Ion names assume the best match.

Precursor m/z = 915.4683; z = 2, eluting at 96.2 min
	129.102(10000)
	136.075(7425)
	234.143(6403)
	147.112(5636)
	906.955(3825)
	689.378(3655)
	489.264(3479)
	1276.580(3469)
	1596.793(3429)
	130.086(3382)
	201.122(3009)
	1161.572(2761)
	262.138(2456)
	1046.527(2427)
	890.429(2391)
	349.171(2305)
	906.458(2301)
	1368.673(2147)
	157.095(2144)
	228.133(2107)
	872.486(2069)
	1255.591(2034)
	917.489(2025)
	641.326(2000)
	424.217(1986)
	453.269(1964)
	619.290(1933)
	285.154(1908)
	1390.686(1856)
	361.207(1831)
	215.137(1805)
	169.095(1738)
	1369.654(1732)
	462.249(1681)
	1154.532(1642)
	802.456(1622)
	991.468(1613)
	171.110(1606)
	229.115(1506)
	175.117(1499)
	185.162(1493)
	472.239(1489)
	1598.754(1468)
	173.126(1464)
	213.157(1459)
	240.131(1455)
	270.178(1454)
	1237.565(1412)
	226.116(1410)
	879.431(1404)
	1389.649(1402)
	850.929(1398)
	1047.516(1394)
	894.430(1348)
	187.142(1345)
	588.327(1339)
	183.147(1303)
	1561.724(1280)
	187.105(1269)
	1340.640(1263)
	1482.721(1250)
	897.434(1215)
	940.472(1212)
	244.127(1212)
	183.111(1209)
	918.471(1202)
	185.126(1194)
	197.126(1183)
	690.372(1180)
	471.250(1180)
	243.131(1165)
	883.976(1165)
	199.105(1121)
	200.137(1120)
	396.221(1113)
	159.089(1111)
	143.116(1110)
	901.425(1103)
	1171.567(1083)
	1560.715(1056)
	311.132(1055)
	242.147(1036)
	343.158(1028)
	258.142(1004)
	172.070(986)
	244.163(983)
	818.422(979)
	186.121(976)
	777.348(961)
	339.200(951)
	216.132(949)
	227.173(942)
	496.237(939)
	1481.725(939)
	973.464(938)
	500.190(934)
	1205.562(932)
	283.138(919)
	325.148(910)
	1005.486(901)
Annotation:
- y1 +K, 147.112
- y2 +S, 234.143
- y3 +D, 349.171
- y4 +L, 462.249
- y14²⁺, 850.929
- b6, 777.348
- b7 +I, 890.429
- b8 +T, 991.468
- b8²⁺, 496.237
- b9 +Y, 1154.532
- b10 +T, 1255.591
- b11 +L, 1368.673
- b13 +LD, 1596.793
- y1-H2O, 129.102
- y1-NH3, 130.086
- y2-H2O, 216.132
- b8-H2O, 973.464
- b10-H2O, 1237.565
- b10-H2O²⁺, 619.290
- precursor-H2O²⁺, 906.458
- precursor-NH3²⁺, 906.955
- Y immonium, 136.075
Candidates:
- ESREFQITYTLLDSK (confident)
Mods: none; Calculated monoisotopic mass: 1828.9207 Da; Bond coverage: 10 of 14; Measured neutral mass: 1828.922 Da; Order not shown by the fragments: S2-Q6

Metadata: Digestion of the proteins employed trypsin. Instrument: Q Exactive Plus; fragmentation: HCD.